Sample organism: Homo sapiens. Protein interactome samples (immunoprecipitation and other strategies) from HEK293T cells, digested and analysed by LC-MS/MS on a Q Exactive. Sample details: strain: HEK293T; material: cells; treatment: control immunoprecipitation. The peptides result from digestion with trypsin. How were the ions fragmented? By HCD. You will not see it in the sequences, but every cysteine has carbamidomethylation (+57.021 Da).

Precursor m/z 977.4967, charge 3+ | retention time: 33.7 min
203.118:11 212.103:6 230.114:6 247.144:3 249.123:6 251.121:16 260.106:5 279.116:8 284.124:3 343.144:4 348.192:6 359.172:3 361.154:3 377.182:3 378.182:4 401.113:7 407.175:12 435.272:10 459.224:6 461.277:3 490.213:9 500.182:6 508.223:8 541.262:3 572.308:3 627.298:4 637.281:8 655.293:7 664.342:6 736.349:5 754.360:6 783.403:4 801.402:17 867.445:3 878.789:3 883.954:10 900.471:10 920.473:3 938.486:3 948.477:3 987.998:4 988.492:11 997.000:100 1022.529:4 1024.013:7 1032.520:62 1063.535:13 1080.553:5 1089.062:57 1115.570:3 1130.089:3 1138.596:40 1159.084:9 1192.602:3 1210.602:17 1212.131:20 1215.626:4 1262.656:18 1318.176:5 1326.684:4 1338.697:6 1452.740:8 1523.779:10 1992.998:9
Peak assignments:
mz,ion
212.103,int. QT-H2O
230.114,int. QT
247.144,int. FV
249.123,int. TF
251.121,a(2)
260.106,int. MQ
279.116,b(2)
284.124,int. PEG
343.144,int. MQT-H2O
348.192,int. TFV
359.172,int. QTF-H2O
361.154,int. MQT
377.182,int. QTF
407.175,b(3)
435.272,y(3)
461.277,int. TFVL
490.213,b(4)-H2O
508.223,b(4)
541.262,int. PEGSVA
627.298,a(5)
637.281,b(5)-H2O
655.293,b(5)
664.342,y(5)
736.349,b(6)-H2O
754.360,b(6)
801.402,y(6)
867.445,b(7)
883.954,y(15)++
900.471,y(7)
920.473,b(8)-H2O
938.486,b(8)
948.477,y(16)++
987.998,y(17)-H2O++
988.492,y(17)-NH3++
997.000,y(17)++
1024.013,y(18)-NH3++
1032.520,y(18)++
1063.535,y(8)
1080.553,y(19)-NH3++
1089.062,y(19)++
1130.089,y(20)-NH3++
1138.596,y(20)++
1192.602,y(9)-H2O
1210.602,y(9)
1212.131,y(21)++
1262.656,y(22)++
1318.176,y(23)-NH3++
1326.684,y(23)++
1338.697,y(10)
1452.740,y(11)
1523.779,y(12)
1992.998,y(17)
Proposed sequence: FMQTFVLAPEGSVANKFYVHNDIFR
Assignment confidence: 0.99
Alternatives: -
Mods: none | Formula: C137H200N34O36S | Explained intensity: 91% | Precursor neutral mass: 2929.468 Da | Residues whose order the peaks leave open: F1-M2, G11-V13, N21-D22, I23-R25